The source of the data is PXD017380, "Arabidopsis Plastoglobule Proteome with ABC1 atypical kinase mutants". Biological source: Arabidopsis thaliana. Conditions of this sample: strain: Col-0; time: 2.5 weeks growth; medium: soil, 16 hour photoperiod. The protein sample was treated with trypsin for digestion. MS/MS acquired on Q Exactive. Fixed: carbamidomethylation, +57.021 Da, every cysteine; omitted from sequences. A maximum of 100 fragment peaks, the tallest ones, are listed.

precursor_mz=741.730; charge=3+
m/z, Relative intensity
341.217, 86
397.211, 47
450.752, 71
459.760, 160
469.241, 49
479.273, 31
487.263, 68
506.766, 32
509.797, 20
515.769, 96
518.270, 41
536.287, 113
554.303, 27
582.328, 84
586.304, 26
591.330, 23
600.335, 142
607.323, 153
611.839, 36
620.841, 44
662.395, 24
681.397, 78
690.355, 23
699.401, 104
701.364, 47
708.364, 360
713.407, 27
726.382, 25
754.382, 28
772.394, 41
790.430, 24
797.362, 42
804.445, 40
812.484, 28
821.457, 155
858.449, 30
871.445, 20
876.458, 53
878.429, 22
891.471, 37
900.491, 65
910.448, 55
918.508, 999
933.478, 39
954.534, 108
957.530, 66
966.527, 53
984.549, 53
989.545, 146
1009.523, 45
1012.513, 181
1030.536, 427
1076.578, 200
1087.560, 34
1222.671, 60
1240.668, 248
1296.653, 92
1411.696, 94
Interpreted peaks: y5 at 536.29, y6 at 607.32, y7 at 708.36, y8 at 821.46, y9 at 918.51, y9++ at 459.76, y10 at 989.55, y11 at 1076.58, y13 at 1296.65, y14 at 1411.70, b6 at 600.34, b7 at 699.40, b8 at 812.48, b10 at 984.55, y7-H2O at 690.36, y9-H2O at 900.49, y9-H2O++ at 450.75, y15-NH3++ at 754.38, b5-H2O at 469.24, b6-H2O at 582.33, b7-H2O at 681.40, b10-H2O at 966.53, internal VQI at 341.22
Candidate sequences:
  SATVQIVIDGYSAPLTAGNFAK [almost certain]
Modified residues: none
Theoretical neutral mass: 2222.1583 Da
Matched intensity: 60%
Cleavages seen: 12 of 21
Observed mass: 2222.168 Da
Residues whose order the peaks leave open: S1-I6, G18-K22